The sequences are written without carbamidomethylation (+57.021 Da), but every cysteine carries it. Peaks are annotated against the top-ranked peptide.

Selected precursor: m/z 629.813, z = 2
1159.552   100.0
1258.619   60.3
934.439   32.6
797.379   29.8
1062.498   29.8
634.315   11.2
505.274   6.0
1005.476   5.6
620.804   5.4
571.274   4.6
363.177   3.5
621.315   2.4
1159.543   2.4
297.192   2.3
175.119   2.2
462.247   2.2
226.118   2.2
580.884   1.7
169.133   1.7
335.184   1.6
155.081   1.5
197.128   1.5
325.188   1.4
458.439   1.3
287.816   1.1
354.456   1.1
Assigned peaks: 155.081 (int(PG)); 169.133 (a2); 175.119 (y1); 197.128 (b2); 226.118 (int(PGA)); 297.192 (a4); 325.188 (b4); 363.177 (int(PGAH)); 462.247 (b5); 505.274 (y5); 571.274 (y11-H2O^2+); 620.804 (prec-H2O^2+); 634.315 (y6); 797.379 (y7); 934.439 (y8); 1005.476 (y9); 1062.498 (y10); 1159.552 (y11); 1258.619 (prec)
Best match: VPGAHYESAATR [99%]
Modifications: none
Molecular formula: C54H83N17O18
Calculated monoisotopic mass: 1257.6102 Da
Intensity explained: 96%
Bonds covered: 8 of 11
Species: Trichoplusia ni
Neutral mass: 1257.611 Da

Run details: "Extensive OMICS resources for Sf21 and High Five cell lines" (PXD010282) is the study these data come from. Organisms in this study: Spodoptera frugiperda and Trichoplusia ni. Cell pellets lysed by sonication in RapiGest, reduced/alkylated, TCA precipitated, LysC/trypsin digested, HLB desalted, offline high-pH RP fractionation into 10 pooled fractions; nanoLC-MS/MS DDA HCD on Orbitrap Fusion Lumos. Recorded for this sample: strain: High Five; material: cells; extract: tryptic peptides, high pH reversed-phase prefractionated; method: MaxQuant Andromeda peak list, HCD FTMS. Enzyme: trypsin. Multiply charged fragments may be listed at their singly charged m/z, since the data were charge-deconvoluted.